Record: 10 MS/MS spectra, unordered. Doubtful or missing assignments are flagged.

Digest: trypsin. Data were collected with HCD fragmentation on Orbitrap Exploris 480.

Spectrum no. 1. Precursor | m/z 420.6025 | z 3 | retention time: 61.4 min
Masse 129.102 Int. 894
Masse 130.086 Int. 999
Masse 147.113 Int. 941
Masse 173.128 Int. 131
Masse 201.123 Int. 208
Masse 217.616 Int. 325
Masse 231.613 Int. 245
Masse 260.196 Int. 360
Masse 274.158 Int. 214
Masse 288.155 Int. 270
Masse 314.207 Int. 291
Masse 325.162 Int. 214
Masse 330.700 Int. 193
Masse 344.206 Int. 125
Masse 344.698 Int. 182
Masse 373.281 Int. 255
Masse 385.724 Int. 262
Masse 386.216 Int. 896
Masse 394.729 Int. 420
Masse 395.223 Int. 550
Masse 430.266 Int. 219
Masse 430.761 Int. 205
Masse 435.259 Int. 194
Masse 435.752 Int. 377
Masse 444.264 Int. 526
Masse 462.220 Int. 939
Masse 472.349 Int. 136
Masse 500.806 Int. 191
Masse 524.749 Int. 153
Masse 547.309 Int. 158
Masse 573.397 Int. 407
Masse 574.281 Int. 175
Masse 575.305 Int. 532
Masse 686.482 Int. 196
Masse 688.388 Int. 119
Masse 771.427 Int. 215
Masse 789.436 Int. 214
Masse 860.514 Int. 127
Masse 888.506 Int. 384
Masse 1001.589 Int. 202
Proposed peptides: none found

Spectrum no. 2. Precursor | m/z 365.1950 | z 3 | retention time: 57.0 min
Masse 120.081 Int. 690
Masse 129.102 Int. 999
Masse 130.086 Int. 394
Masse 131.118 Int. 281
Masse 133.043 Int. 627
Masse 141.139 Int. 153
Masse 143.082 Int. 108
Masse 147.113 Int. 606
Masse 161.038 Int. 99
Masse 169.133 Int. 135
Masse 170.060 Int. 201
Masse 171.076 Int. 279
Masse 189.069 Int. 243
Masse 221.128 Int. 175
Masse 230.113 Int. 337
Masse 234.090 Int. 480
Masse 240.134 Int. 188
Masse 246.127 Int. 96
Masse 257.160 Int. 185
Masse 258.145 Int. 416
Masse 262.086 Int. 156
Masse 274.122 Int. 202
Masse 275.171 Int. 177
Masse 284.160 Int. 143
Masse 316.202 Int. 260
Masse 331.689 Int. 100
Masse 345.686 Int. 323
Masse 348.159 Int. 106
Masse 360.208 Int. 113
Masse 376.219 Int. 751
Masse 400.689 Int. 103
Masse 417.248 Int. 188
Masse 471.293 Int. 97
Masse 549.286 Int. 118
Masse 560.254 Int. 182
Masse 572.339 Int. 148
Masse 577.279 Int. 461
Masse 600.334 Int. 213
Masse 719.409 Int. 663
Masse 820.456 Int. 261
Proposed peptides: {"LC(cam)TFT(-h2o)ITQK": 0.85}
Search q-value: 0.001 | Residues whose order the peaks leave open: L1-C2, T5-I6
Explained peaks: 129.102: y1-18, 376.219: y3, 120.081: immonium F, 719.409: y6, 133.043: immonium C(cam), 147.113: y1, 234.090: int. C(cam)T-28, 258.145: y2-17, 130.086: y1-17, 230.113: int. TQ, 820.456: y7, 274.122: b2, 257.160: y2-18, 275.171: y2, 262.086: int. C(cam)T, 572.339: y5, 360.208: y6^2, 471.293: y4-18, 246.127: a2

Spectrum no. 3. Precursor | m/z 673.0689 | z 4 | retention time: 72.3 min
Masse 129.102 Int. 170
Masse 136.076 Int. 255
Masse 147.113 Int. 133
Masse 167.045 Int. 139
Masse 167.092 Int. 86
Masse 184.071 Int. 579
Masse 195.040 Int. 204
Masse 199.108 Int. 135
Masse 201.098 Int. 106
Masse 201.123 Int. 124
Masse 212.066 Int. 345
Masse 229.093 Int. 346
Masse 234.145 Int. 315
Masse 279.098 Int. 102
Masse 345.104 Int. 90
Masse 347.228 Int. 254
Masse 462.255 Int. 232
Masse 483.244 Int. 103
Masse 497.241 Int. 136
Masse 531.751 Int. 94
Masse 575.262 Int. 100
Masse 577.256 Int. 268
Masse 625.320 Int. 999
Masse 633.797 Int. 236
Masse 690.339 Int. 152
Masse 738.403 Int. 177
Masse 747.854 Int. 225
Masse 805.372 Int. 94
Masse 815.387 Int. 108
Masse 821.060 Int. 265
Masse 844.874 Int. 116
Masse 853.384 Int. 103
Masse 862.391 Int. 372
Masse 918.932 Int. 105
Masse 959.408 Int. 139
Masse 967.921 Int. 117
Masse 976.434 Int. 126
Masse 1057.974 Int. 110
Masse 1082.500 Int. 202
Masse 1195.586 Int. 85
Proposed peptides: {"NNPESVTREH(cam)C(cam)LIDNDIYDLSK": 0.25, "NNPE(cam)SVTREHC(cam)LIDNDIYDLSK": 0.05, "NNPESVTRE(cam)HC(cam)LIDNDIYDLSK": 0.05}
Localization is not certain.
Explained peaks for the first candidate: 625.320: y5, 229.093: b2, 212.066: b2-17, 234.145: y2, 821.060: y20^3, 136.076: immonium Y, 347.228: y3, 462.255: y4, 1082.500: y9, 738.403: y6, 129.102: y1-18, 147.113: y1, 976.434: b16^2, 201.123: int. VT, 967.921: b16-17^2, 201.098: a2, 853.384: b14-17^2, 279.098: int. YD, 345.104: int. DND, 1195.586: y10

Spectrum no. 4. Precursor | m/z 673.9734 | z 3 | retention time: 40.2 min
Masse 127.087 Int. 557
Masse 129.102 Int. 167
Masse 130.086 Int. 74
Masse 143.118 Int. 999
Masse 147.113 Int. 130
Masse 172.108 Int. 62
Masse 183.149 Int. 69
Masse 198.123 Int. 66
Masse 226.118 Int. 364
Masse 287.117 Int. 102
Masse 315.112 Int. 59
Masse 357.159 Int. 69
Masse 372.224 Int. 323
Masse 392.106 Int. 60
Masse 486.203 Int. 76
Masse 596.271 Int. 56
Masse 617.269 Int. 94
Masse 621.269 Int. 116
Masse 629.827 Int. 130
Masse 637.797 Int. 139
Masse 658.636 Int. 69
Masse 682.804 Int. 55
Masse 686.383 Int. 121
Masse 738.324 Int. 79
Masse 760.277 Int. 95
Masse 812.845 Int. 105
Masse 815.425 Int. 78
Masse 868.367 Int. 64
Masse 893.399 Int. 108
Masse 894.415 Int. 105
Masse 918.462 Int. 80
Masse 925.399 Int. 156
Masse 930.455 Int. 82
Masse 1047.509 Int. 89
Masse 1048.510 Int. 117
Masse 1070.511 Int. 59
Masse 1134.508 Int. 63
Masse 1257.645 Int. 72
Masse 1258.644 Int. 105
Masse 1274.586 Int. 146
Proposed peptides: {"(cam)-LPQMETEGM(ox)DEGKEPQK": 0.75}
Explained peaks: 143.118: a1, 226.118: int. PQ, 372.224: y3, 129.102: y1-18, 925.399: y16^2, 147.113: y1, 686.383: y6, 893.399: y16-64^2, 812.845: y14^2, 617.269: y16^3, 930.455: y8, 738.324: y13-18^2, 815.425: y7, 486.203: int. PQME, 130.086: y1-17, 357.159: int. PQM, 198.123: int. PQ-28, 868.367: y15-17^2, 1134.508: y10, 1070.511: y10-64, 682.804: y12^2

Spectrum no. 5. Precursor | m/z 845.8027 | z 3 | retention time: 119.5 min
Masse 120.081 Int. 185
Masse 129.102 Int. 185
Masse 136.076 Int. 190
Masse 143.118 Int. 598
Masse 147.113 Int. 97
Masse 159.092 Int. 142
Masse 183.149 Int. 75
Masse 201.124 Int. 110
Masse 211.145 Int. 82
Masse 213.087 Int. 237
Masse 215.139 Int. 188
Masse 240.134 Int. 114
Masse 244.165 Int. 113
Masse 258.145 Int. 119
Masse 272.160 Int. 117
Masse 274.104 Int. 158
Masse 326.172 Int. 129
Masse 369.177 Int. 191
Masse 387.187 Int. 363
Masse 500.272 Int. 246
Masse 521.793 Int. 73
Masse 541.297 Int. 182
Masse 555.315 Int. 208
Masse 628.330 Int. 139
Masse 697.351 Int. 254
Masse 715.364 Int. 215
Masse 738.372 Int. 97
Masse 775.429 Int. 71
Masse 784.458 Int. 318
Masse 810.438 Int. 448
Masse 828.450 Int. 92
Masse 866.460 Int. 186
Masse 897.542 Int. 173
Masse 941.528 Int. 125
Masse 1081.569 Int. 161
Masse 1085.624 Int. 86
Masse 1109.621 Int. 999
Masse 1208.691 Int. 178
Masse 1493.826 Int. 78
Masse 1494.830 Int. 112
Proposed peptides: {"(cam)-ISEIQSILTGDIVPDLPDSLKPK": 0.75}
Explained peaks: 1109.621: y10, 143.118: a1, 810.438: b7-18, 387.187: b3, 784.458: y7, 697.351: b6-18, 500.272: b4, 213.087: int. PD, 715.364: b6, 555.315: y10^2, 369.177: b3-18, 215.139: int. LT, 129.102: y1-18, 541.297: int. PDSLK, 1208.691: y11, 897.542: y8, 274.104: int. TGD, 628.330: b5, 326.172: int. PDL, 941.528: b8, 258.145: b2, 272.160: int. LTG, 240.134: b2-18, 244.165: y2, 1494.830: y14+i, 201.124: int. SI, 147.113: y1, 828.450: b7, 211.145: int. LP, 1493.826: y14, 183.149: int. LP-28

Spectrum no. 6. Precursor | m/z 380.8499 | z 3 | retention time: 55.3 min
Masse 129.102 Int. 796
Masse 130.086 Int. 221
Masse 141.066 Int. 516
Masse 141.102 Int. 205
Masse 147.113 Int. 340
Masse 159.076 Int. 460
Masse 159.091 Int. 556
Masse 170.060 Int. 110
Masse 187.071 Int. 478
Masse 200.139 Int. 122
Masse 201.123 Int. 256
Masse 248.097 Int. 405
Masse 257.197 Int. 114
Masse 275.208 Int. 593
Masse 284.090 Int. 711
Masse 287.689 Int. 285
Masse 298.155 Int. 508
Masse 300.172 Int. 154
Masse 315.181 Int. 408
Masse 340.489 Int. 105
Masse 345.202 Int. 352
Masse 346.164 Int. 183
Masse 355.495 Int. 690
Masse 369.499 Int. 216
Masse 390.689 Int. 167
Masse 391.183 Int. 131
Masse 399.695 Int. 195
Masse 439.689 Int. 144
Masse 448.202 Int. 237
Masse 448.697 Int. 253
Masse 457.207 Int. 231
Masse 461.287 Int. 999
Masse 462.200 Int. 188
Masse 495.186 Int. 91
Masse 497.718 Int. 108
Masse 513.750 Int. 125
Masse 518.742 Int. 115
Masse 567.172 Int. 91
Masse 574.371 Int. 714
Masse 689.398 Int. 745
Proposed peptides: {"NLDADIWKK with a calcium ion in place of two protons (+37.947 Da); the site is not settled": 0.90}
Explained peaks: 461.287: y3, 129.102: y1-18, 689.398: y5, 574.371: y4, 275.208: y2, 159.091: immonium W, 187.071: int. AD, 159.076: int. AD-28, 315.181: int. WK, 345.202: y5^2, 147.113: y1, 287.689: y4^2, 448.697: y7-17^2, 448.202: y7-18^2, 457.207: y7^2, 130.086: y1-17, 300.172: int. IW, 513.750: y8^2, 200.139: a2, 257.197: y2-18, 497.718: b8^2, 567.172: b5

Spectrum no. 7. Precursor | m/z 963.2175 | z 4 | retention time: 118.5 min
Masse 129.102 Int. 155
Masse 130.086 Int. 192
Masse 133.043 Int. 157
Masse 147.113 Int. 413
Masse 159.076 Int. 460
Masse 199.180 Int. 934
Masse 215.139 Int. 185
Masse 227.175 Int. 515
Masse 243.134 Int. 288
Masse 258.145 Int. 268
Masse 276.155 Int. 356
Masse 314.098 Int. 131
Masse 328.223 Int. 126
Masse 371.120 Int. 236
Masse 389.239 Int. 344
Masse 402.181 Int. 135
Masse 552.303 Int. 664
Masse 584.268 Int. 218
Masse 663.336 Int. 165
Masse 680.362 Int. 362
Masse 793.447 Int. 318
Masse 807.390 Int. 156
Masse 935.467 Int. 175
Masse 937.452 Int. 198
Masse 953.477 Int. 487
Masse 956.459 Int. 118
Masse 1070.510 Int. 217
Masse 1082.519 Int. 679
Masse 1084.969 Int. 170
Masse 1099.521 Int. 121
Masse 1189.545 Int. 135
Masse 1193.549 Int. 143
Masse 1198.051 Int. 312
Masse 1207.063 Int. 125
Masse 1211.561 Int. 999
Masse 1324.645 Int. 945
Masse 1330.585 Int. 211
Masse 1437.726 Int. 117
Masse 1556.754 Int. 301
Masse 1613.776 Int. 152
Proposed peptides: {"LITGC(cam)YNILANH(cam)ADPNSGLDESILEEC(cam)LQYLEK": 0.55, "LITGC(cam)YNILANHAD(cam)PNSGLDESILEEC(cam)LQYLEK": 0.10}
Localization is not certain.
Explained peaks for the first candidate: 1211.561: y9, 1324.645: y10, 199.180: a2, 1082.519: y8, 552.303: y4, 227.175: b2, 953.477: y7, 159.076: int. TG, 147.113: y1, 680.362: y5, 276.155: y2, 389.239: y3, 793.447: y6, 1198.051: b22-18^2, 243.134: int. LE, 258.145: y2-18, 584.268: int. PNSGLD, 1070.510: y18^2, 130.086: y1-17, 215.139: int. IT, 935.467: b8, 663.336: y5-17, 133.043: immonium C(cam), 807.390: b14^2, 129.102: y1-18, 1613.776: b14, 1193.549: y9-18, 402.181: int. C(cam)LQ, 328.223: b3, 1207.063: b22^2, 956.459: b17^2, 1437.726: y11

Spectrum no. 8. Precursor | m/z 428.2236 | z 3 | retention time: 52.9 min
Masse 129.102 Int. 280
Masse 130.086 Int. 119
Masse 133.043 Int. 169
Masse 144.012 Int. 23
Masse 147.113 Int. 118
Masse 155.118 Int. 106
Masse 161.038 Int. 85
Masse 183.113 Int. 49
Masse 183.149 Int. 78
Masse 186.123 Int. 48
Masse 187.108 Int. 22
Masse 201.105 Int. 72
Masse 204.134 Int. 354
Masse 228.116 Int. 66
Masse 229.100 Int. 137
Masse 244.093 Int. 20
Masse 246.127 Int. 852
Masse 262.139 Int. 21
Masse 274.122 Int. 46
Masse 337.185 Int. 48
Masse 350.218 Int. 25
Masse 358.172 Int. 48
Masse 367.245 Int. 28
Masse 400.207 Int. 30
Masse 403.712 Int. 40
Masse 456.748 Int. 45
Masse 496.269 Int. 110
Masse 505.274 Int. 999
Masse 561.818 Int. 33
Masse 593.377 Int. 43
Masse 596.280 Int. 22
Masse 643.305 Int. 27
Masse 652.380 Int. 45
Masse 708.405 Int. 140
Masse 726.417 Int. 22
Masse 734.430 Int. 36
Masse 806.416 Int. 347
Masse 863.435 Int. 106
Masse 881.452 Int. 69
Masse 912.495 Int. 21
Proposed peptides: {"C(cam)LPIRGIDGN(-nh3)GK": 0.70}
Explained peaks: 505.274: y10^2, 246.127: a2, 204.134: y2, 129.102: y1-18, 133.043: a1, 130.086: y1-17, 147.113: y1, 496.269: y10-18^2, 337.185: y10^3, 358.172: y4, 186.123: y2-18, 274.122: b2, 652.380: int. PIRGID, 456.748: y9^2, 561.818: y11^2, 400.207: y8^2, 367.245: int. PIR, 643.305: y7, 187.108: y2-17, 912.495: y9

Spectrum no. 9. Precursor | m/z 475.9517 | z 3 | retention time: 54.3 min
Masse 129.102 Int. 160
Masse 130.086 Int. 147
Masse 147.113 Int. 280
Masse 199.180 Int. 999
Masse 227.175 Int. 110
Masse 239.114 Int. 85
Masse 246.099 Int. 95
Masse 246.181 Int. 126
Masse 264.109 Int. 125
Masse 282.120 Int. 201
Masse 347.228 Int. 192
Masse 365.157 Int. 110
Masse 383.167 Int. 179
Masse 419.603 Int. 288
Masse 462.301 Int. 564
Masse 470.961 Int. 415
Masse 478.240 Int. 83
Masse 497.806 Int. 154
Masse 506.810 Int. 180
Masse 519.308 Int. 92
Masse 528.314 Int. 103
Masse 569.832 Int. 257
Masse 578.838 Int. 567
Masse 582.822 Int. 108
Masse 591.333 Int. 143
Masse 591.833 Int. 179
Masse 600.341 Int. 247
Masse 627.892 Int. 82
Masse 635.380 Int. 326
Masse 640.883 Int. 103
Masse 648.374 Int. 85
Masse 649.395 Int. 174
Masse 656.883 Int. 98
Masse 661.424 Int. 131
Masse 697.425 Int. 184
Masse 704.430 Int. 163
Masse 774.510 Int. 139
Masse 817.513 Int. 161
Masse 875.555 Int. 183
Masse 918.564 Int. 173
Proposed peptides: {"(carb)-LIGSHTISKVTVK": 0.50, "LIGSHTISK(carb)VTVK": 0.35}
Localization is not certain.
Explained peaks for the first candidate: 578.838: y11^2, 635.380: y12^2, 147.113: y1, 569.832: y11-18^2, 282.120: int. GSH, 347.228: y3, 875.555: y8, 506.810: y9^2, 383.167: int. GSHT, 129.102: a1, 497.806: y9-18^2, 130.086: y1-17, 774.510: y7, 661.424: y6, 246.181: y2, 264.109: int. GSH-18

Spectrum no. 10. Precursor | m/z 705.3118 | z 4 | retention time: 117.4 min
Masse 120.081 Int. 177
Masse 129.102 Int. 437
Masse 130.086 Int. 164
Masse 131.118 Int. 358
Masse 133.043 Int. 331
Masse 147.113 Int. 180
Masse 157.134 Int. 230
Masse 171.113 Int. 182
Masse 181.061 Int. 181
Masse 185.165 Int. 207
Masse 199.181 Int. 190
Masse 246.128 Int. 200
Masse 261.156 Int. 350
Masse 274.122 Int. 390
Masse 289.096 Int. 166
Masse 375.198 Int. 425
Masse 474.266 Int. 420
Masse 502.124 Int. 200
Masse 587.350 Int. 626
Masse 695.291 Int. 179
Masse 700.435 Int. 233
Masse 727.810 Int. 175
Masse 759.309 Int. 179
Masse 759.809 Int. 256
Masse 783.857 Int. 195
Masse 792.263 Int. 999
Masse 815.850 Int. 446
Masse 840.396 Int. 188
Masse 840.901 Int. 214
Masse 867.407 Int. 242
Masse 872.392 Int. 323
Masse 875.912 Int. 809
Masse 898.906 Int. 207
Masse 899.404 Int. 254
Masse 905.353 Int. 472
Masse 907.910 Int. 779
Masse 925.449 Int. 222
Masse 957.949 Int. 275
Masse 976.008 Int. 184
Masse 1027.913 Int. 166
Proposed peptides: {"IC(cam)QDC(cam)DLVALLEDDSGM(ox)ELLVNNK + a calcium ion in place of two protons (+37.947 Da) (site open)": 0.90}
Explained peaks: 792.263: b6, 875.912: y16-64^2, 907.910: y16^2, 587.350: y5, 905.353: b7, 815.850: y14^2, 129.102: y1-18, 375.198: y3, 474.266: y4, 274.122: b2, 261.156: y2, 133.043: immonium C(cam), 872.392: y15^2, 759.809: y13^2+i, 899.404: y16-17^2, 700.435: y6, 840.901: y15-64^2+i, 898.906: y16-18^2, 246.128: a2, 840.396: y15-64^2, 171.113: int. VA, 147.113: y1, 759.309: y13^2, 289.096: int. C(cam)Q, 130.086: y1-17